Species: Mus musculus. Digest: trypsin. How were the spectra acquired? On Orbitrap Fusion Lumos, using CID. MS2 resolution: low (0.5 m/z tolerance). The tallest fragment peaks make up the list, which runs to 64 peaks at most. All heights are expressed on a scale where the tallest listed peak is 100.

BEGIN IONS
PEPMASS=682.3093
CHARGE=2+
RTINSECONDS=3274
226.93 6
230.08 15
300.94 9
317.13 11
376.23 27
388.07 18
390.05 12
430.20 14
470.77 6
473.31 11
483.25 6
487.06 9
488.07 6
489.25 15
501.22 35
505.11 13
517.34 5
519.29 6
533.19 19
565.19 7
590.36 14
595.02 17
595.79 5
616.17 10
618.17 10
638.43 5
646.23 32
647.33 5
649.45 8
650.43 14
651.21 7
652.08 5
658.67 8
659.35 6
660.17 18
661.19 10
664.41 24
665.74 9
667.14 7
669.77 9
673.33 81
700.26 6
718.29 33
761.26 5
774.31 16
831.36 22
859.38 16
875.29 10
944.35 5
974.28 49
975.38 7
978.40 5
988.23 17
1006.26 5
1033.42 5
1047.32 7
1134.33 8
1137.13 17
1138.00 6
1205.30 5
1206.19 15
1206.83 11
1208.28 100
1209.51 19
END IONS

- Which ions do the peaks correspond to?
  y2 (226.93); a2 (388.07); y3 (390.05); b3 or y4-H2O (487.06); y4 (505.11); b4 (616.17); precursor-H2O++ (673.33); a6 (831.36); b6 (859.38); b7 (974.28); b7 isotope (975.38); b9 (1208.28)

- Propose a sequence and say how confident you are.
  (tmt)-EGAEGWDYAH
Conf.: 99%

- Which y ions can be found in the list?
  y2, y3 and y4.

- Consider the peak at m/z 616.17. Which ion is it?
  m/z 616.17 is identified as b4, representing the first 4 residues (EGAE), charge 1+.

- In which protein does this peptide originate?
  Choline dehydrogenase, mitochondrial (Chdh, Q8BJ64), residues 155 to 164.